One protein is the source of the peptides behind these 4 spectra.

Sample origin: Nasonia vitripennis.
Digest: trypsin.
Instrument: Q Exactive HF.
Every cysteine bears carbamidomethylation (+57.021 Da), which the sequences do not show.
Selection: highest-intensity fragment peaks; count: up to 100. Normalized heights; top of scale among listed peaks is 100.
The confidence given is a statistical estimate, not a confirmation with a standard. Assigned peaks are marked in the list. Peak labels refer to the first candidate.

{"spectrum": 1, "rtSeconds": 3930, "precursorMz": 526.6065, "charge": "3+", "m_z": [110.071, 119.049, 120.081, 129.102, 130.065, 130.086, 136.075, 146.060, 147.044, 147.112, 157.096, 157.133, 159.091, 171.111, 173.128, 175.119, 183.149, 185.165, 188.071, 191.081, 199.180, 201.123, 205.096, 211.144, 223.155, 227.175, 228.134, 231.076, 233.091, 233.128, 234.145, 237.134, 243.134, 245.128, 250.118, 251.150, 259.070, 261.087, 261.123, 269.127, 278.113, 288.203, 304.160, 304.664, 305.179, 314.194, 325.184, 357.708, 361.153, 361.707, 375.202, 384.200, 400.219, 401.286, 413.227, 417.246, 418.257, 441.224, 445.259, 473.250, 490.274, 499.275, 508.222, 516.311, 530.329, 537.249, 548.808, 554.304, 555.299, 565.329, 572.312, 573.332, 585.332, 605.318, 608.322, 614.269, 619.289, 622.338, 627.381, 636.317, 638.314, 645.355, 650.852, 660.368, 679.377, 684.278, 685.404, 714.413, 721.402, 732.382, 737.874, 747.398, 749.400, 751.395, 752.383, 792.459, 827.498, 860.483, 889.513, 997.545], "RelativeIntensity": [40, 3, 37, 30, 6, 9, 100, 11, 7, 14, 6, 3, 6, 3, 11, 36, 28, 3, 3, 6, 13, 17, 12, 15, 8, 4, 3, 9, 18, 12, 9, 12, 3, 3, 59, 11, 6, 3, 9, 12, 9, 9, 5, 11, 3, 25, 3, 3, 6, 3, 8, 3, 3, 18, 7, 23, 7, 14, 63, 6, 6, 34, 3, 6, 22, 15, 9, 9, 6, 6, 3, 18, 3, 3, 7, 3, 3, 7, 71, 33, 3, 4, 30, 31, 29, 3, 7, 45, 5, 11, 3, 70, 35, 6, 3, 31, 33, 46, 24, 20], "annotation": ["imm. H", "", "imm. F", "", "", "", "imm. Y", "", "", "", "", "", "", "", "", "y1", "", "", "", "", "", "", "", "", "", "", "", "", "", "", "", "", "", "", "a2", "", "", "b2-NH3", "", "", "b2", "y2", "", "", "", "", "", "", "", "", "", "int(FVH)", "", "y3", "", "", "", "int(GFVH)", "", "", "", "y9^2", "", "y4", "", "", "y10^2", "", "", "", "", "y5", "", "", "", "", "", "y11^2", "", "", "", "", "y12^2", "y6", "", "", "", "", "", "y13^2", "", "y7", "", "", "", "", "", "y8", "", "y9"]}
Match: NYGFVHLSSGDLLR
Confidence: 0.99
Apparently also in the isolation window: KFNM(ox)VIISPILER, 3+, precursor 525.97. Ions: 304.16: y2, 417.25: y3, 530.33: y4, 537.25: b4, 627.38: y5, 636.32: b5, 714.41: y6, 749.40: b6, 827.50: y7

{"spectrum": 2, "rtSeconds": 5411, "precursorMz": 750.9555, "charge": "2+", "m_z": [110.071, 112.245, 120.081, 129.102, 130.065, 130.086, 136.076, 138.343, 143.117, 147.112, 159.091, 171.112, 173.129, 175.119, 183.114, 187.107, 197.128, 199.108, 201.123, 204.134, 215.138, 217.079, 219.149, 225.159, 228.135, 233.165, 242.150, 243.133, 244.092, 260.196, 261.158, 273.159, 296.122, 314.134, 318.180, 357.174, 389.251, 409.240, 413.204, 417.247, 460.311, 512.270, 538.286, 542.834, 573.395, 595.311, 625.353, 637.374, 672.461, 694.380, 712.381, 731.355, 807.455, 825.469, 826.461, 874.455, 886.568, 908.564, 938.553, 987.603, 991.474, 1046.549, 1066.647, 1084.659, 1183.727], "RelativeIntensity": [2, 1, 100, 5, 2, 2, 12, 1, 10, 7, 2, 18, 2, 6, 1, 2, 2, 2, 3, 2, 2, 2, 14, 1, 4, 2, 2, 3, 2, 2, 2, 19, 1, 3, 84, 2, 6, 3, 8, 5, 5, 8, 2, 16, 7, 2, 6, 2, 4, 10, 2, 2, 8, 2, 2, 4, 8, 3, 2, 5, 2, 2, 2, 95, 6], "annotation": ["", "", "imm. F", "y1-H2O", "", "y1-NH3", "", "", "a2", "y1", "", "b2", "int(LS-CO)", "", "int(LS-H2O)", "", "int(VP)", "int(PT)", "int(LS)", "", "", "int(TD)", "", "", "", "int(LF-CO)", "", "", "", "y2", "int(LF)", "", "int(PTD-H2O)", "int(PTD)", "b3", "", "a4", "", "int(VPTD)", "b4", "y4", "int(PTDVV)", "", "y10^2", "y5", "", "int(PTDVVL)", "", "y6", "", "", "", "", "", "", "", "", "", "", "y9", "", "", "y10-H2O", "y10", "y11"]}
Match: GLFVPTDVVLSLIK
Confidence: 0.99

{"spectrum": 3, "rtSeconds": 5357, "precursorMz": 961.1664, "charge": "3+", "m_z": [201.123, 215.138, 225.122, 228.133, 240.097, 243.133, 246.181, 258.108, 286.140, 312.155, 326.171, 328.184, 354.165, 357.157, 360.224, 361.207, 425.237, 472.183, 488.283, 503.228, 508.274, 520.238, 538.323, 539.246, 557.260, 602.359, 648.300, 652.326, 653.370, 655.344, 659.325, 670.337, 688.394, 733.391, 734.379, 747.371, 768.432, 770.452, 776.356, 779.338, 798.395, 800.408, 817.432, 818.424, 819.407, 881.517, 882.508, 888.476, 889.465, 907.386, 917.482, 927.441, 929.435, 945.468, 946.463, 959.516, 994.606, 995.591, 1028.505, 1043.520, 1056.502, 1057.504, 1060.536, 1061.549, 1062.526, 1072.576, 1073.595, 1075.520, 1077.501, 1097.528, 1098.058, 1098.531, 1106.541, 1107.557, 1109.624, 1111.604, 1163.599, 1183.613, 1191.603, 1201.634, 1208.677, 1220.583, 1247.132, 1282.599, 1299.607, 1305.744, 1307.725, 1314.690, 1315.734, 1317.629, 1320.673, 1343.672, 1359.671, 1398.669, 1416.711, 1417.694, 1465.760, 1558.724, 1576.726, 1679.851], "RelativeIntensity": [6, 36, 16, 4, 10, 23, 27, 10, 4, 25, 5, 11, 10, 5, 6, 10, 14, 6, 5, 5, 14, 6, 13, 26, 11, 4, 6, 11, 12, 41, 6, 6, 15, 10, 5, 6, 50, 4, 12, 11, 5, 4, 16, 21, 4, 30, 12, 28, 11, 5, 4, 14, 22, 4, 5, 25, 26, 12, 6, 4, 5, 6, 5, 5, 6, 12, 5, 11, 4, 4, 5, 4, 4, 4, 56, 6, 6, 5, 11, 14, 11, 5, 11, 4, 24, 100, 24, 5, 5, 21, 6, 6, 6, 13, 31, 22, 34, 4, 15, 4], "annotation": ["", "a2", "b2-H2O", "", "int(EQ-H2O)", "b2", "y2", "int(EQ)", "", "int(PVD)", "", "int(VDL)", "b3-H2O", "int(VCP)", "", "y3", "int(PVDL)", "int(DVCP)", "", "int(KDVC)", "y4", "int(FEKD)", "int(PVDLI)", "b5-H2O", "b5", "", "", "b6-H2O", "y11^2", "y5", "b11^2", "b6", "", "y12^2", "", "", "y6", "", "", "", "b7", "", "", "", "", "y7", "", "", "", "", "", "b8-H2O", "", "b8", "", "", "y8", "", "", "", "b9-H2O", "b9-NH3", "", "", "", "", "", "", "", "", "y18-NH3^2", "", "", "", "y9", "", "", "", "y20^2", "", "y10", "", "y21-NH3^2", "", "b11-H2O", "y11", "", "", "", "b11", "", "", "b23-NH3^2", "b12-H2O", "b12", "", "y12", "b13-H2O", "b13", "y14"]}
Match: ELEQGLQFEKDVCPVDLIIFFDVK
Confidence: 0.99

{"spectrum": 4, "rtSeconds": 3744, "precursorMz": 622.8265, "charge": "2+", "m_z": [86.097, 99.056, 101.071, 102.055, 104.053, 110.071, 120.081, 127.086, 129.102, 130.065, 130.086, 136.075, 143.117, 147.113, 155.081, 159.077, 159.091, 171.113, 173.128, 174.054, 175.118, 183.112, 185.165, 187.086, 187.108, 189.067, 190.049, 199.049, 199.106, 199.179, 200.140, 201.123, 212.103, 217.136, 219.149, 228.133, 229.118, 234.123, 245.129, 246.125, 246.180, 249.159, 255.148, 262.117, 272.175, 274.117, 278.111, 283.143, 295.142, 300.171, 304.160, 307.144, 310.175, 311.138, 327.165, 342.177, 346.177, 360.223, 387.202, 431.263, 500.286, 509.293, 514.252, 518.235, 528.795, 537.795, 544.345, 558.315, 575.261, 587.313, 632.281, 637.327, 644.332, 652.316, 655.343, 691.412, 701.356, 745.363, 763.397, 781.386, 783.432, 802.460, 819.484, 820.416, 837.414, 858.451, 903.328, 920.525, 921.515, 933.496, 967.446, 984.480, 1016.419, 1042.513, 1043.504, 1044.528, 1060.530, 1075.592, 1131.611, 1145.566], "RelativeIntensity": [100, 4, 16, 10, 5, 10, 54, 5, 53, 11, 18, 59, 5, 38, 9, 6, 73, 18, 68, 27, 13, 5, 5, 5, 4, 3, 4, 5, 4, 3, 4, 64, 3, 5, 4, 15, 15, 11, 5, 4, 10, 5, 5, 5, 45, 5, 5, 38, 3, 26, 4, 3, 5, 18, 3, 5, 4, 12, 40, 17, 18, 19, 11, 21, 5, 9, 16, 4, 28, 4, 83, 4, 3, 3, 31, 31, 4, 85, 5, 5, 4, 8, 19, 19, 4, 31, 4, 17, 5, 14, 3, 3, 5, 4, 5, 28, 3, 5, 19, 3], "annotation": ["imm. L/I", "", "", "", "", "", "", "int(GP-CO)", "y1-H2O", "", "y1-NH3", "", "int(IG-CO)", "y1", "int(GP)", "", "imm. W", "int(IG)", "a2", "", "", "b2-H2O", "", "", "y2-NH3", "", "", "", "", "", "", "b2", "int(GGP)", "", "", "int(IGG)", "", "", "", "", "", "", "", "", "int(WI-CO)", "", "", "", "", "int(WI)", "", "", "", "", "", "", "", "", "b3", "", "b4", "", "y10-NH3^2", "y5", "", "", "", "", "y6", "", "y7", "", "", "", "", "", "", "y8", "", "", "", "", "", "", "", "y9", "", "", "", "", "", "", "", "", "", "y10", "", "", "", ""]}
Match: TVWIIGGPGCGK
Confidence: 0.99

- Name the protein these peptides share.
  Uncharacterized protein (A0A7M7QNT7).

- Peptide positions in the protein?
  TVWIIGGPGCGK (3-14), NYGFVHLSSGDLLR (24-37), GLFVPTDVVLSLIK (57-70), ELEQGLQFEKDVCPVDLIIFFDVK (94-117).

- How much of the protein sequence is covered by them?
  They account for 64 of the protein's 192 residues (33%).